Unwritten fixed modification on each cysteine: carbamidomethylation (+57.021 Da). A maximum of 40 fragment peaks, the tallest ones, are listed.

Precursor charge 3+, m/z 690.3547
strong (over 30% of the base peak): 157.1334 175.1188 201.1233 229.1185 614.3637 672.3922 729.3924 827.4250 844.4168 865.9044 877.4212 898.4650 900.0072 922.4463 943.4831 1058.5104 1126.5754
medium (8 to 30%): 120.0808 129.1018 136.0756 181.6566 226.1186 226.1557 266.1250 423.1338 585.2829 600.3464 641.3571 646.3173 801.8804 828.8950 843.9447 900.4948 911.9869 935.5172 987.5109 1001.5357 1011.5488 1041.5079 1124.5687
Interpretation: LREELGEALDVDDGPTALR (confident)
PTMs: none; Theoretical neutral mass: 2068.0437 Da; Precursor error: -0.7 ppm; Bonds covered: 9 of 18; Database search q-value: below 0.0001; Protein match: 1-deoxy-D-xylulose-5-phosphate synthase (dxs, P9WNS3); Protein positions: 452-470
Ions assigned:
175.1188 → y1
614.3637 → y6
729.3924 → y7
844.4168 → y8
943.4831 → y9
1058.5104 → y10
641.3571 → b5
827.4250 → b7
898.4650 → b8
1011.5488 → b9
1126.5754 → b10
201.1233 → int LD-CO
229.1185 → int LD

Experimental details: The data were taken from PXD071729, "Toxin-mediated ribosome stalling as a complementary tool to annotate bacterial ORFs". The biological source of the sample is Mycobacterium tuberculosis H37Rv. The sample was digested using trypsin. The mass spectrometer used for acquisition was Orbitrap Eclipse.